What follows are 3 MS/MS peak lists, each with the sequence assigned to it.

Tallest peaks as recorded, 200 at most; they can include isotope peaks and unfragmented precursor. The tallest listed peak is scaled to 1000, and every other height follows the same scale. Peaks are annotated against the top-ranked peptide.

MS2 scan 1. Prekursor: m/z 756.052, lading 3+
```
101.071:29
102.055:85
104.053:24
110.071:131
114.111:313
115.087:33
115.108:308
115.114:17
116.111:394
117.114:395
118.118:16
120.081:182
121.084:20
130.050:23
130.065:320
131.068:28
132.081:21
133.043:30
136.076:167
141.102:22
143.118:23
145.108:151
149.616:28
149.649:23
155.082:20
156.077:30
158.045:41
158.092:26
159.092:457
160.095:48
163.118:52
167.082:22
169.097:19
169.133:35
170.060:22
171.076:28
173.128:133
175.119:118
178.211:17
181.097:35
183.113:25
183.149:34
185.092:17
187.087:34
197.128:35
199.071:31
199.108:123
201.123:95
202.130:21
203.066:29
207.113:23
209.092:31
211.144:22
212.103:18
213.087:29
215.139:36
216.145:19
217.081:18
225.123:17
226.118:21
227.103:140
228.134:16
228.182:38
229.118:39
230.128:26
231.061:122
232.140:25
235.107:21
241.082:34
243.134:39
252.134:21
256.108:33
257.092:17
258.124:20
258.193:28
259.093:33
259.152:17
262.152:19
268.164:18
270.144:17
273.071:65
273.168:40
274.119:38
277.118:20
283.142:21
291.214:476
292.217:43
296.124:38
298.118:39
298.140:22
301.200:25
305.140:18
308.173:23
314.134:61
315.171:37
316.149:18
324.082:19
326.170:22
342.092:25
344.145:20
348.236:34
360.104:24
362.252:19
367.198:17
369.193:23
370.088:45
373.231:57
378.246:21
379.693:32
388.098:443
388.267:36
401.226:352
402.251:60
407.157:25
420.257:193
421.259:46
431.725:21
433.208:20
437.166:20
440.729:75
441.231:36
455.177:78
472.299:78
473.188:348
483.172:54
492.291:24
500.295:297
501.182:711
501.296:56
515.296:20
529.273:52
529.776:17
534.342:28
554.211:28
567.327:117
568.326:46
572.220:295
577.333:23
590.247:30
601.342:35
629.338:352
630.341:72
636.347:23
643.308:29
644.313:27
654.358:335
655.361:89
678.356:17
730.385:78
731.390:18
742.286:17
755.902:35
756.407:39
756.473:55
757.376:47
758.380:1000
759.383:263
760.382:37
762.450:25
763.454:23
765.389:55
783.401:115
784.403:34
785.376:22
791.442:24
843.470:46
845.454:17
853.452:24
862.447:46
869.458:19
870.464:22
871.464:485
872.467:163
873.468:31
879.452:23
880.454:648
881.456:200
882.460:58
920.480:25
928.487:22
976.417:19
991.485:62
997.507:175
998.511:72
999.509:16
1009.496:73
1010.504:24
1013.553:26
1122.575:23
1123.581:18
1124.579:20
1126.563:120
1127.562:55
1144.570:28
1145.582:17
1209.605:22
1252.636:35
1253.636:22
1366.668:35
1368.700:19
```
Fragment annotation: 291.214 [y1 +K[iTRAQ4plex]] | 420.257 [y2 +E] | 567.327 [y3 +F] | 654.358 [y4 +S] | 783.401 [y5 +E] | 880.454 [y6 +P] | 440.729 [y6++] | 1009.496 [y7 +E] | 1122.575 [y8 +L] | 1209.605 [y9 +S] | 202.130 [b1 +[iTRAQ4plex]-G] | 273.168 [b2 +A] | 401.226 [b3 +Q] | 500.295 [b4 +V] | 629.338 [b5 +E] | 758.380 [b6 +E] | 871.464 [b7 +I] | 1144.570 [b9 +WS] | 402.251 [y2-H2O] | 636.347 [y4-H2O] | 765.389 [y5-H2O] | 862.447 [y6-H2O] | 431.725 [y6-H2O++] | 991.485 [y7-H2O] | 853.452 [b7-H2O] | 1126.563 [b9-H2O] | 1368.700 [b11-H2O] | 373.231 [a3] | 472.299 [a4] | 601.342 [a5] | 730.385 [a6] | 843.470 [a7] | 173.128 [int SL-CO] | 183.113 [int SL-H2O] | 199.071 [int ES-H2O] | 199.108 [int EP-CO] | 201.123 [int SL] | 207.113 [int SF-CO] | 209.092 [int EP-H2O] | 215.139 [int EI-CO] | 217.081 [int ES] | 225.123 [int EI-H2O] | 227.103 [int EP] | 228.134 [int QV] | 229.118 [int VE] | 235.107 [int SF] | 241.082 [int EE-H2O] | 243.134 [int EI] | 256.108 [int WS-H2O] | 259.093 [int EE] | 274.119 [int WS] | 277.118 [int FE] | 296.124 [int PES-H2O] | 314.134 [int PES] | 590.247 [int PESFE] | 101.071 [immonium Q] | 102.055 [immonium E] | 120.081 [immonium F] | 159.092 [immonium W] | 145.108 [whole tag] | 114.111 [reporter ion] | 115.108 [reporter ion] | 115.114 [reporter ion] | 116.111 [reporter ion] | 117.114 [reporter ion] | 118.118 [reporter ion M+1] | 121.084 [immonium F M+1] | 160.095 [immonium W M+1] | 292.217 [y1 M+1] | 421.259 [y2 M+1] | 441.231 [y6++ M+1] | 501.296 [b4 M+1] | 568.326 [y3 M+1] | 630.341 [b5 M+1] | 655.361 [y4 M+1] | 731.390 [a6 M+1] | 759.383 [b6 M+1] | 760.382 [b6 M+2] | 784.403 [y5 M+1] | 872.467 [b7 M+1] | 873.468 [b7 M+2] | 881.456 [y6 M+1] | 882.460 [y6 M+2] | 1010.504 [y7 M+1] | 1123.581 [y8 M+1] | 1124.579 [y8 M+2] | 1127.562 [b9-H2O M+1] | 1145.582 [b9 M+1]
Leading candidate: [iTRAQ4plex]-GAQVEEIWSLEPESFEK[iTRAQ4plex] (99%)
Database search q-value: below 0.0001

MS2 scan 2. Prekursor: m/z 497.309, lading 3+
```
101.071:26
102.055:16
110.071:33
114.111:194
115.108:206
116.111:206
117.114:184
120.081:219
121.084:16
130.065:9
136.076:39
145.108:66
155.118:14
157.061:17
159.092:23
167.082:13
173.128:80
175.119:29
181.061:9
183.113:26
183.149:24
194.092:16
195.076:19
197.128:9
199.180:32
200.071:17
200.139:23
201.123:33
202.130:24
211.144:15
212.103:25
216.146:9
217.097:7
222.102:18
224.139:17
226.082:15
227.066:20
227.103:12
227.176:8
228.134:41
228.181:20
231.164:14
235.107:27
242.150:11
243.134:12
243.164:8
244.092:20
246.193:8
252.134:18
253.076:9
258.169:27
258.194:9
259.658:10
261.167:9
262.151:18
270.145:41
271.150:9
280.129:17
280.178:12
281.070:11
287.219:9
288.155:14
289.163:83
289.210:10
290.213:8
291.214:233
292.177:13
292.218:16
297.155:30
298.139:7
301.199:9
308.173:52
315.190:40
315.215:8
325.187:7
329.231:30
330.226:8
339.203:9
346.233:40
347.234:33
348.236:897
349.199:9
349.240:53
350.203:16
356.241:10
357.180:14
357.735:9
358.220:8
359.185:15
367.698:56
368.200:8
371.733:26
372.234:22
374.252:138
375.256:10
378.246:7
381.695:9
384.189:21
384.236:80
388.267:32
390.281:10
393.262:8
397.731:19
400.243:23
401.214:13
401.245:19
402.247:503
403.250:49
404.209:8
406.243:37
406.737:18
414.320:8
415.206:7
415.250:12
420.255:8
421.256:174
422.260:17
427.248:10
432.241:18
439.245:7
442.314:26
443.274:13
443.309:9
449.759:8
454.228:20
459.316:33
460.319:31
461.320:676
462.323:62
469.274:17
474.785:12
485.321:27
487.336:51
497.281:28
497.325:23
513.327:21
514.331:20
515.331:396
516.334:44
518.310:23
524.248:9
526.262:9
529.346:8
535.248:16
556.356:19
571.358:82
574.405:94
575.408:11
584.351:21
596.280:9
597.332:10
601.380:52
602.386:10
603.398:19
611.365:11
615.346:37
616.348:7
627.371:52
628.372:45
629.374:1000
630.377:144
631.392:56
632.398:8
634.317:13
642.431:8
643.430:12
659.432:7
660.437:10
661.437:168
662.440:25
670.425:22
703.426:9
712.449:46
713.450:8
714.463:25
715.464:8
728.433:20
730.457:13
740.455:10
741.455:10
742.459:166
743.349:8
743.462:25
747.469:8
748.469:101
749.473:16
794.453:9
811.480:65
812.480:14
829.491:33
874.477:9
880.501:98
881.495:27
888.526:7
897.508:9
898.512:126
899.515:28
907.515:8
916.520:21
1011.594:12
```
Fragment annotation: 291.214 [y1 +K[iTRAQ4plex]] | 348.236 [y2 +G] | 461.320 [y3 +I] | 231.164 [y3++] | 574.405 [y4 +I] | 661.437 [y5 +S] | 748.469 [y6 +S] | 601.380 [y10++] | 202.130 [b1 +[iTRAQ4plex]-G] | 289.163 [b2 +S] | 402.247 [b3 +I] | 515.331 [b4 +I] | 629.374 [b5 +N] | 742.459 [b6 +I] | 829.491 [b7 +S] | 916.520 [b8 +S] | 330.226 [y2-H2O] | 443.309 [y3-H2O] | 643.430 [y5-H2O] | 730.457 [y6-H2O] | 384.236 [b3-H2O] | 611.365 [b5-H2O] | 811.480 [b7-H2O] | 898.512 [b8-H2O] | 1011.594 [b9-H2O] | 261.167 [a2] | 374.252 [a3] | 487.336 [a4] | 714.463 [a6] | 888.526 [a8] | 173.128 [int SI-CO] | 183.113 [int SI-H2O] | 199.180 [int II-CO] | 200.139 [int IN-CO] | 201.123 [int SI] | 227.176 [int II] | 228.134 [int IN] | 270.145 [int ISS-H2O] | 288.155 [int ISS] | 145.108 [whole tag] | 114.111 [reporter ion] | 115.108 [reporter ion] | 116.111 [reporter ion] | 117.114 [reporter ion] | 271.150 [int ISS-H2O M+1] | 292.218 [y1 M+1] | 349.240 [y2 M+1] | 375.256 [a3 M+1] | 403.250 [b3 M+1] | 462.323 [y3 M+1] | 516.334 [b4 M+1] | 575.408 [y4 M+1] | 630.377 [b5 M+1] | 662.440 [y5 M+1] | 715.464 [a6 M+1] | 743.462 [b6 M+1] | 749.473 [y6 M+1] | 812.480 [b7-H2O M+1] | 899.515 [b8-H2O M+1]
Leading candidate: [iTRAQ4plex]-GSIINISSIIGK[iTRAQ4plex] (99%)
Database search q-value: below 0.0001

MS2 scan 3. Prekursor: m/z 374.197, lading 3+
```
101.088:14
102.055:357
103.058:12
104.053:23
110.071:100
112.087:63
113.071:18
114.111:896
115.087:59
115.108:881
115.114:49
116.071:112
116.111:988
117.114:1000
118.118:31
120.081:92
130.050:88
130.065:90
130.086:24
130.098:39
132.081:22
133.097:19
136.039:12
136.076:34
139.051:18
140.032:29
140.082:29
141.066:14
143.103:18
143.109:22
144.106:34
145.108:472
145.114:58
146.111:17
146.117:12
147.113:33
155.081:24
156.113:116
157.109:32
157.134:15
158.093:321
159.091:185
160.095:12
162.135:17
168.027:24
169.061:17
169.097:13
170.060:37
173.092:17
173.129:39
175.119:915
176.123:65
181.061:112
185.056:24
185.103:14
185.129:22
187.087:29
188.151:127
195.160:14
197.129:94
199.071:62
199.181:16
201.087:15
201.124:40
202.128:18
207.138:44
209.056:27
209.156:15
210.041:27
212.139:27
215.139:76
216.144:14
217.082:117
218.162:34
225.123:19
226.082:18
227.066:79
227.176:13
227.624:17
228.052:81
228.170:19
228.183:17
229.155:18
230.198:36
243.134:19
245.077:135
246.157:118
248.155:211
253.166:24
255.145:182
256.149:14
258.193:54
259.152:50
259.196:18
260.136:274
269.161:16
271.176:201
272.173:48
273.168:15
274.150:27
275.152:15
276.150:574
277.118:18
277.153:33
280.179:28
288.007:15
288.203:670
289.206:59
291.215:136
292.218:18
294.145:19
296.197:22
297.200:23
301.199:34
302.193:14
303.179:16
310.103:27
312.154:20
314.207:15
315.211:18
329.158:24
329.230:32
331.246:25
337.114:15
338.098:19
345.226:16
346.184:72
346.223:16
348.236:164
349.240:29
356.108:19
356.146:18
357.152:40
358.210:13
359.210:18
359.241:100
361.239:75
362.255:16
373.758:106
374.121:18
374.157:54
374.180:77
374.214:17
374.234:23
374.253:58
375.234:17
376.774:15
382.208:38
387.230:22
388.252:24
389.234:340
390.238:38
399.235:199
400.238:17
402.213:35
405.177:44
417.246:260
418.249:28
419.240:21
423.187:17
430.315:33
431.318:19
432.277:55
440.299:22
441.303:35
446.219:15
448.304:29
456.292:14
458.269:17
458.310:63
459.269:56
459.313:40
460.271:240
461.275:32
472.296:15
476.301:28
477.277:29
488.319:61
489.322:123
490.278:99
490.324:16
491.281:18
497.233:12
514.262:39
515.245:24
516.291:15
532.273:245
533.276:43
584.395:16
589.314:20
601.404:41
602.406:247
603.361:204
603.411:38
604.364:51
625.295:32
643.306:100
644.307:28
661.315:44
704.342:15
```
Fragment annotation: 175.119 [y1 +R] | 288.203 [y2 +L] | 417.246 [y3 +E] | 532.273 [y4 +D] | 661.315 [y5 +E] | 276.150 [b1 +[iTRAQ4plex]-M] | 389.234 [b2 +L] | 460.271 [b3 +A] | 589.314 [b4 +E] | 704.342 [b5 +D] | 157.109 [y1-H2O] | 158.093 [y1-NH3] | 271.176 [y2-NH3] | 399.235 [y3-H2O] | 514.262 [y4-H2O] | 515.245 [y4-NH3] | 643.306 [y5-H2O] | 248.155 [a1] | 361.239 [a2] | 432.277 [a3] | 157.134 [int LA-CO] | 173.092 [int AE-CO] | 185.129 [int LA] | 201.087 [int AE] | 215.139 [int EL-CO] | 217.082 [int ED-CO] | 225.123 [int EL-H2O] | 227.066 [int ED-H2O] | 243.134 [int EL] | 245.077 [int ED] | 356.108 [int EDE-H2O] | 374.121 [int EDE] | 102.055 [immonium E] | 104.053 [immonium M] | 112.087 [immonium R-NH3] | 145.108 [whole tag] | 114.111 [reporter ion] | 115.108 [reporter ion] | 115.114 [reporter ion] | 116.111 [reporter ion] | 117.114 [reporter ion] | 103.058 [immonium E M+1] | 118.118 [reporter ion M+1] | 146.111 [whole tag M+1] | 176.123 [y1 M+1] | 216.144 [int EL-CO M+1] | 277.153 [b1 M+1] | 289.206 [y2 M+1] | 390.238 [b2 M+1] | 400.238 [y3-H2O M+1] | 418.249 [y3 M+1] | 461.275 [b3 M+1] | 533.276 [y4 M+1] | 644.307 [y5-H2O M+1]
Leading candidate: [iTRAQ4plex]-MLAEDELR (99%)
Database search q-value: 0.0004

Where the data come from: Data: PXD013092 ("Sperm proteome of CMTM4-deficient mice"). The biological source of the sample is Mus musculus. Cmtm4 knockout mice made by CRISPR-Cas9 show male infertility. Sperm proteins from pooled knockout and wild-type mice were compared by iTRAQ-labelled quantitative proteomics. Sample conditions: material: sperm; itraq mix: Cmtm4 knockout and wild type. Enzyme: trypsin. Tandem mass spectra were obtained on Q Exactive.